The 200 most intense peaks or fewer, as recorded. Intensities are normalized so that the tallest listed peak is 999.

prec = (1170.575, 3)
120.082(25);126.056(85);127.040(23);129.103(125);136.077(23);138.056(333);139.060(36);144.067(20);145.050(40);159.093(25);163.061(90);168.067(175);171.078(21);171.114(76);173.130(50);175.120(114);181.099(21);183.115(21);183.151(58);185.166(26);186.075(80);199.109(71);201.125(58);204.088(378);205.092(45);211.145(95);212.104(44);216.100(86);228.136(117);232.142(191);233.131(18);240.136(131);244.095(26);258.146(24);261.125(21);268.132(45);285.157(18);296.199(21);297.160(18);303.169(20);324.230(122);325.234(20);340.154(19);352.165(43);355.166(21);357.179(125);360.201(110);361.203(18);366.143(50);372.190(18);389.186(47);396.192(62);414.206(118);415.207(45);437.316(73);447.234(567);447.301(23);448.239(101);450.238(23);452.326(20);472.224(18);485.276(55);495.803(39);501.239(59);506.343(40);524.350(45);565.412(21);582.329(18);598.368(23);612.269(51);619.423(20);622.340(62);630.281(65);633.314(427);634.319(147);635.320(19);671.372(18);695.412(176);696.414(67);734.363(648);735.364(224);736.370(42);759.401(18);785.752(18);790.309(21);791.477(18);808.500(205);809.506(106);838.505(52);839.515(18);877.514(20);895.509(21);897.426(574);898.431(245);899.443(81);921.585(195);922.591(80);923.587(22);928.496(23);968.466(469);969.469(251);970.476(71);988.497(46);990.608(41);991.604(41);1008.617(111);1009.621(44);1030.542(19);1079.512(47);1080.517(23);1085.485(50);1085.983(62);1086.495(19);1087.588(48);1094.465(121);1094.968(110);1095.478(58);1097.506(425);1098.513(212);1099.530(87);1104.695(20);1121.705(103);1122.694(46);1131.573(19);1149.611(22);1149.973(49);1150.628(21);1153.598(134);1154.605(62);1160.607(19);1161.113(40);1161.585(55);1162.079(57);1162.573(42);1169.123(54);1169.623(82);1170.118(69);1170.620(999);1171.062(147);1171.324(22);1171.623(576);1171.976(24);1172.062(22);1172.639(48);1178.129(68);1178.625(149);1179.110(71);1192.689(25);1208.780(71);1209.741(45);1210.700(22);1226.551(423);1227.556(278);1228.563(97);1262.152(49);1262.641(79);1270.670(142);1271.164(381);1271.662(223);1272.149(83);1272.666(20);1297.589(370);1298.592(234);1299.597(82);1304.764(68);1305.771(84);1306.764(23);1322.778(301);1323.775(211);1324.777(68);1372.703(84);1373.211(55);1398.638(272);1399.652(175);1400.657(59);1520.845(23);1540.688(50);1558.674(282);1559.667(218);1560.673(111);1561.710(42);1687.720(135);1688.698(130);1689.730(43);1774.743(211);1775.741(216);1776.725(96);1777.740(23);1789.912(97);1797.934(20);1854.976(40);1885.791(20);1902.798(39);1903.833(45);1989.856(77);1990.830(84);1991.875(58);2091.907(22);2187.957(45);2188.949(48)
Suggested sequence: LNEKPIILSLSNPTSQSEC[+57.0215]TAEEAYTWSQGR (confidence 0.99)
Mods: carbamidomethylation on C19; Chemical formula: C150H237N41O54S; Share of listed intensity explained: 60%; Bond coverage: 27 of 30; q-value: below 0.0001; Measured neutral mass: 3508.703 Da
Marked peaks: y1 at 175.12 | y2 at 232.14 | y3 at 360.20 | y4 at 447.23 | y5 at 633.31 | y6 at 734.36 | y7 at 897.43 | y8 at 968.47 | y9 at 1097.51 | y10 at 1226.55 | y11 at 1297.59 | y12 at 1398.64 | y13 at 1558.67 | y14 at 1687.72 | y15 at 1774.74 | y16 at 1902.80 | y17 at 1989.86 | y19 at 2187.96 | y19 2+ at 1094.47 | b2 at 228.14 | b3 at 357.18 | b4 at 485.28 | b5 at 582.33 | b6 at 695.41 | b7 at 808.50 | b8 at 921.59 | b9 at 1008.62 | b10 at 1121.71 | b12 at 1322.78 | y16-NH3 at 1885.79 | b3-NH3 at 340.15 | b7-NH3 at 791.48 | b9-H2O at 990.61 | b9-H2O 2+ at 495.80 | b12-H2O at 1304.76 | int(PT-CO) at 171.11 | int(LS-CO) at 173.13 | int(PT-H2O) at 181.10 | int(LS-H2O) at 183.12 | int(PI-CO) at 183.15 | int(PT) at 199.11 | int(LS) at 201.13 | int(PI) at 211.15 | int(NP) at 212.10 | int(SQ) at 216.10 | int(EK-H2O) at 240.14 | int(NE) at 244.10 | int(EK) at 258.15 | int(PII) at 324.23 | int(NEK) at 372.19 | int(PIIL) at 437.32 | int(KPII) at 452.33 | int(PIILS) at 524.35 | int(PTSQSE) at 630.28 | imm. Y at 136.08 | imm. W at 159.09 | int(PII) M+1 at 325.23 | y3 M+1 at 361.20 | y4 M+1 at 448.24 | y5 M+1 at 634.32 | y5 M+2 at 635.32 | b6 M+1 at 696.41 | y6 M+1 at 735.36 | y6 M+2 at 736.37 | b7 M+1 at 809.51 | y7 M+1 at 898.43 | b8 M+1 at 922.59 | b8 M+2 at 923.59 | y8 M+1 at 969.47 | y8 M+2 at 970.48 | b9-H2O M+1 at 991.60 | b9 M+1 at 1009.62 | y19 2+ M+1 at 1094.97 | y19 2+ M+2 at 1095.48 | y9 M+1 at 1098.51 | y10 M+1 at 1227.56 | y10 M+2 at 1228.56 | y11 M+1 at 1298.59 | y11 M+2 at 1299.60 | b12-H2O M+1 at 1305.77 | b12-H2O M+2 at 1306.76 | b12 M+1 at 1323.78 | b12 M+2 at 1324.78 | y12 M+1 at 1399.65 | y12 M+2 at 1400.66 | y13 M+1 at 1559.67 | y13 M+2 at 1560.67 | y15 M+1 at 1775.74 | y19 M+1 at 2188.95

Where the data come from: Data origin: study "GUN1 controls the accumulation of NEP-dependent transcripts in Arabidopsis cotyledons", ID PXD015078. Sample: Arabidopsis thaliana. Peptides were produced with trypsin as the protease. The experiment used Q Exactive as its mass spectrometer.